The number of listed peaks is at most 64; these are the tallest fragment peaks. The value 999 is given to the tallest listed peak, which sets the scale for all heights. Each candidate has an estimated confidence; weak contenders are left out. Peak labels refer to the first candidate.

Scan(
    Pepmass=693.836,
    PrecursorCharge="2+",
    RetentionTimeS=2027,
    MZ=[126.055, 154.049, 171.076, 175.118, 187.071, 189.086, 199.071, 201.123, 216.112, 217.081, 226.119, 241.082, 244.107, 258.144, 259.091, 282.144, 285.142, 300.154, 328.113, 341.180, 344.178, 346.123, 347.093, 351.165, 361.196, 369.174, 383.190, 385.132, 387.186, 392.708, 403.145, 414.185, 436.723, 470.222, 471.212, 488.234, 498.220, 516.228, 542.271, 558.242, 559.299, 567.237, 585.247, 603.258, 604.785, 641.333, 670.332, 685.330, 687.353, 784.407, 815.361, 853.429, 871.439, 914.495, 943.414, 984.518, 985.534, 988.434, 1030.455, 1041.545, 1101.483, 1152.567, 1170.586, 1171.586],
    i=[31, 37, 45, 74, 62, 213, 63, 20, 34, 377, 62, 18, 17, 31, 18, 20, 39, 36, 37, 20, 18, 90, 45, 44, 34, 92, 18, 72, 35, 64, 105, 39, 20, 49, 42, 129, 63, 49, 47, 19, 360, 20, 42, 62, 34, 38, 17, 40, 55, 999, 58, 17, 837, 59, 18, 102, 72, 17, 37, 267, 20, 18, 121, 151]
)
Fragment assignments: 175.12 -> y1 | 361.20 -> y2 | 559.30 -> y4 | 687.35 -> y5 | 784.41 -> y6 | 392.71 -> y6²⁺ | 871.44 -> y7 | 984.52 -> y8 | 1041.55 -> y9 | 1170.59 -> y10 | 217.08 -> b2 | 346.12 -> b3 | 403.15 -> b4 | 516.23 -> b5 | 603.26 -> b6 | 542.27 -> y4-NH3 | 670.33 -> y5-NH3 | 853.43 -> y7-H2O | 1152.57 -> y10-H2O | 199.07 -> b2-H2O | 328.11 -> b3-H2O | 385.13 -> b4-H2O | 498.22 -> b5-H2O | 585.25 -> b6-H2O | 189.09 -> a2 | 488.23 -> a5 | 187.07 -> int EG | 201.12 -> int LS | 226.12 -> int PQ | 241.08 -> int EE-H2O | 258.14 -> int GLS | 259.09 -> int EE | 282.14 -> int EGL-H2O | 300.15 -> int EGL | 387.19 -> int EGLS | 1171.59 -> y10 13C
Peptide candidates: {"SEEGLSPQPTWR": "high"}
Calculated monoisotopic mass: 1385.6575 Da | From protein: Zinc transporter ZIP4 (SLC39A4, Q6P5W5) | Taxon: Homo sapiens | Order not shown by the fragments: S1-E2, P9-T10

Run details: Biological source: Homo sapiens. MS2 fragmentation method: HCD.